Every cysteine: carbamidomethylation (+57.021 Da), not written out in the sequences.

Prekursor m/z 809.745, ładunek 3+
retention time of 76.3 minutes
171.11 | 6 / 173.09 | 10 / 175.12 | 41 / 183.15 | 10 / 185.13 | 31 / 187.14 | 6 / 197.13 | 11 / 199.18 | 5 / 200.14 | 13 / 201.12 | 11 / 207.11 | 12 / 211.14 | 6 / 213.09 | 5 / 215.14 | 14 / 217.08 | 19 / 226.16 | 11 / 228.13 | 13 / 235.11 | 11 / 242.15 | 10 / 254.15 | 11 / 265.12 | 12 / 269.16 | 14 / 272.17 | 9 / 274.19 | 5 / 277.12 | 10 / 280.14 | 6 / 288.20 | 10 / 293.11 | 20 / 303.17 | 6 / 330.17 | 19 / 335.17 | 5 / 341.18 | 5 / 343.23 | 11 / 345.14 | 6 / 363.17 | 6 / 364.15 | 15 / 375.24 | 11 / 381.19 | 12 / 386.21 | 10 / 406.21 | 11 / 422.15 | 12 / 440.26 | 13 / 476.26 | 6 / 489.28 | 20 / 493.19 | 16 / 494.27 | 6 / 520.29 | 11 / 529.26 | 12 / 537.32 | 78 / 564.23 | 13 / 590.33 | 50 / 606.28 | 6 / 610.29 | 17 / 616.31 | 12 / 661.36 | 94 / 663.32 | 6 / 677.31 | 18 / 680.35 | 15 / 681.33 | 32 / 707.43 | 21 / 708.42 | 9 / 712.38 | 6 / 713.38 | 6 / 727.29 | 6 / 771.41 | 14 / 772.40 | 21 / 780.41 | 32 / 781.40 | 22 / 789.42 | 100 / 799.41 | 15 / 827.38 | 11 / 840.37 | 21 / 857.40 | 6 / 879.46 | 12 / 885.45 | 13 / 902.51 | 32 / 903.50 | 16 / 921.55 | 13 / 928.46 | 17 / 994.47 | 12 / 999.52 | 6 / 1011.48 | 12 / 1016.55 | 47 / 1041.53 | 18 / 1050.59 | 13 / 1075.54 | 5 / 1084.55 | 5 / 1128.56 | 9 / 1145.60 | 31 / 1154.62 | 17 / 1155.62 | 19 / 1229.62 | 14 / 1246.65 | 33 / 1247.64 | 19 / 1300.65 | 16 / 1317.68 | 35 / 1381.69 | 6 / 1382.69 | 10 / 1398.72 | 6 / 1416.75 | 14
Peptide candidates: not identified
Precursor neutral mass: 2426.213 Da

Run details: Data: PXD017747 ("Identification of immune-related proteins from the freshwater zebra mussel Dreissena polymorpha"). The sample was obtained from Dreissena polymorpha. The peptides result from digestion with trypsin. Data acquired on Q Exactive HF.